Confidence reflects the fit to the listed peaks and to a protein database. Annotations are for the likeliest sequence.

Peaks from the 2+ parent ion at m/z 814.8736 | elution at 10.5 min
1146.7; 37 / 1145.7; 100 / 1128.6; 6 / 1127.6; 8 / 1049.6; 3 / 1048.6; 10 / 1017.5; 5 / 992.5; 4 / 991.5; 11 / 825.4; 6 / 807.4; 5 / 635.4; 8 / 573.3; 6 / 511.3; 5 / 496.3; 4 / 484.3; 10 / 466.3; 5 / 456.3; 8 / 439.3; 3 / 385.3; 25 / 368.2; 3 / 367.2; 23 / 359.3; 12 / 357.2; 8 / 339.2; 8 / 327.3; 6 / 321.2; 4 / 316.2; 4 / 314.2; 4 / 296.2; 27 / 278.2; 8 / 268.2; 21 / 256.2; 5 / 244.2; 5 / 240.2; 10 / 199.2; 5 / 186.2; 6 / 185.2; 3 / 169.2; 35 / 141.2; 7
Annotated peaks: 1145.7 is y12 | 1146.7 is y12 iso1 | 296.2 is b3-H2O | 385.3 is b4 | 367.2 is b4-H2O | 991.5 is y10 | 484.3 is b5 | 1048.6 is y11 | 635.4 is y6 | 357.2 is a4 | 1127.6 is y12-H2O | 456.3 is a5 | 573.3 is y12++ | 466.3 is b5-H2O | 199.2 is b2-H2O | 807.4 is y8 | 992.5 is y10 iso1 | 321.2 is y3 | 314.2 is b3 | 496.3 is y10++ | 1049.6 is y11 iso1
Candidate: ESPAVPGPSGDNAESSK
Reliability: firm
Calculated monoisotopic mass: 1627.7326 Da
From protein: Nuclear migration protein nudC (LOC408304, A0A7M7TEQ7)
Residues: 129-145
Taxon: Apis mellifera
Observed mass: 1627.733 Da

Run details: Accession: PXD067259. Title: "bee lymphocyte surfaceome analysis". Taxon: Apis mellifera. Sample details: material: hemocytes; extract: cell-surface tryptic shaving peptides. Protease used: trypsin. The measurements used Orbitrap Exploris 240 as the mass spectrometer and HCD for fragmentation. Expect fragment mass errors of up to 0.5 m/z.